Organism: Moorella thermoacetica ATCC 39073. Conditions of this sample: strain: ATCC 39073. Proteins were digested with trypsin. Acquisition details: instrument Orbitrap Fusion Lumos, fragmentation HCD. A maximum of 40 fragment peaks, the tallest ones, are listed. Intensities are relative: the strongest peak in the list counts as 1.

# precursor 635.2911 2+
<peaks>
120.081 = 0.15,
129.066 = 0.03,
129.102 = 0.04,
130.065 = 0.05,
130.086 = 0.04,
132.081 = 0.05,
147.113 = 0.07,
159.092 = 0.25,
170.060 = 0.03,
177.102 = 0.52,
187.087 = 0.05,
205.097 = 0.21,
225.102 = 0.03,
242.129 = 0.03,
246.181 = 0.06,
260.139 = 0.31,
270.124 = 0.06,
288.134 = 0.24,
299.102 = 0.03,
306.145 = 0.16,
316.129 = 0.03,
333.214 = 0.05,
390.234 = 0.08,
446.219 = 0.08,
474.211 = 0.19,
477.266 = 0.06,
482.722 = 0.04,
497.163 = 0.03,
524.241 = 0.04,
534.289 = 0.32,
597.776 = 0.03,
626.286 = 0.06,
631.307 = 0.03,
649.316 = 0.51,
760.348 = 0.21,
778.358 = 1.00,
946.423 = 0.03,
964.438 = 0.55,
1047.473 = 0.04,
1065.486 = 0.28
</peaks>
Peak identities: 147.113 y1, 246.181 y2, 333.214 y3, 390.234 y4, 477.266 y5, 534.289 y6, 649.316 y7, 778.358 y8, 964.438 y9, 482.722 y9 2+, 1065.486 y10, 205.097 b2, 306.145 b3, 129.102 y1-H2O, 130.086 y1-NH3, 631.307 y7-H2O, 760.348 y8-H2O, 946.423 y9-H2O, 1047.473 y10-H2O, 524.241 y10-H2O 2+, 597.776 y11-H2O 2+, 187.087 b2-H2O, 288.134 b3-H2O, 474.211 b4-H2O, 177.102 a2, 626.286 precursor-H2O 2+, 316.129 int(WE), 120.081 immonium F, 159.092 immonium W
Best hit: GFTWEDGSGSVK, probability 99%
Mods: none
Calculated mass: 1268.5673 Da
Precursor mass error: +0.2 ppm
Share of listed intensity explained: 88%
Protein match: Copper amine oxidase-like protein (Moth_2343, Q2RG10)
Residues: 216-227
Precursor neutral mass: 1268.568 Da
Cleavage: one end was not made by the enzyme
Order taken from the database: G1-F2